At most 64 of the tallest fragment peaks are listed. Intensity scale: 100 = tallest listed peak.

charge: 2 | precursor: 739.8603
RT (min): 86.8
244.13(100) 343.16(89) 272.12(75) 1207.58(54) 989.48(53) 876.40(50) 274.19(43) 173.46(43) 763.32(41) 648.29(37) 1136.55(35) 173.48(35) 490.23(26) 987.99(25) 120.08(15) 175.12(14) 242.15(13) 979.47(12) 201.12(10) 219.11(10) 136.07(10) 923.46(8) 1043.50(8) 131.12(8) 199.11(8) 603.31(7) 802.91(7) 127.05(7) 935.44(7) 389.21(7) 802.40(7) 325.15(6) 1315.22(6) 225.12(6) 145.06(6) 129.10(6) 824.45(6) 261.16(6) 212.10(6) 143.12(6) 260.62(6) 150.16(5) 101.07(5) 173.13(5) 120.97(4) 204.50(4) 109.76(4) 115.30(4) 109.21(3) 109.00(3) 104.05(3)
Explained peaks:
ion	m/z
a2	244.13
b3	343.16
b2	272.12
y11	1207.58
y9	989.48
y8	876.40
y2	274.19
y7	763.32
y6	648.29
y10	1136.55
b4	490.23
F immonium	120.08
y1	175.12
int(AF)	219.11
b5	603.31
y3	389.21
b3-H2O	325.15
a1	145.06
int(FL)	261.16
Rank 1: [Carbamidomethyl]-DVAFLIDGSDDVR
How sure: 0.50
Alternatives: D[Carbamidomethyl]VAFLIDGSDDVR, probability 0.15
Same sequence; the site is what is uncertain.
Precursor neutral mass: 1477.706 Da

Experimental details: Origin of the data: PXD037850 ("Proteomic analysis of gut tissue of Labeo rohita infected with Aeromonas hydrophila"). Taxon: Labeo rohita. Cleaved with trypsin. Recorded with HCD fragmentation (instrument: Orbitrap Fusion).